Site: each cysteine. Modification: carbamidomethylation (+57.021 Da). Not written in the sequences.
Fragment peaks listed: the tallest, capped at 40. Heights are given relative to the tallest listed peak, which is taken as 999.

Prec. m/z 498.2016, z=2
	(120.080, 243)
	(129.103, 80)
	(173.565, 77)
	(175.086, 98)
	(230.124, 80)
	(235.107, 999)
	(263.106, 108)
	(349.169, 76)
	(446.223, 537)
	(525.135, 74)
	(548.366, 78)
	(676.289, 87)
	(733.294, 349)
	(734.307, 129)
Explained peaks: 349.169 = y3 +SDK | 446.223 = y4 +P | 676.289 = y6 +DD | 733.294 = y7 +G | 263.106 = b2 +DF | 129.103 = y1-H2O | 235.107 = a2 | 120.080 = imm(F)
Leading candidate: DFGDDPSDK
Match confidence: 0.98
Other contenders: none in contention
Mods: none | Chemical formula: C41H58N10O19 | Theoretical neutral mass: 994.3880 Da | Intensity explained: 82% | Bond coverage: 4 of 8 | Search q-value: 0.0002 | From protein: Fibrinogen gamma chain (FGG, P02679) | Neutral mass: 994.389 Da | Order not fixed by the main ion series: D1-F2, S7-K9

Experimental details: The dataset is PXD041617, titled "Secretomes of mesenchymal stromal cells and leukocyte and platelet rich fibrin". Sample: Homo sapiens. The sample: material: L-PRF conditioned medium; extract: conditioned medium, 3 kDa ultrafiltration. Proteins were cut into peptides with trypsin. For these measurements the instrument was LTQ Orbitrap Elite and fragmentation was done by HCD.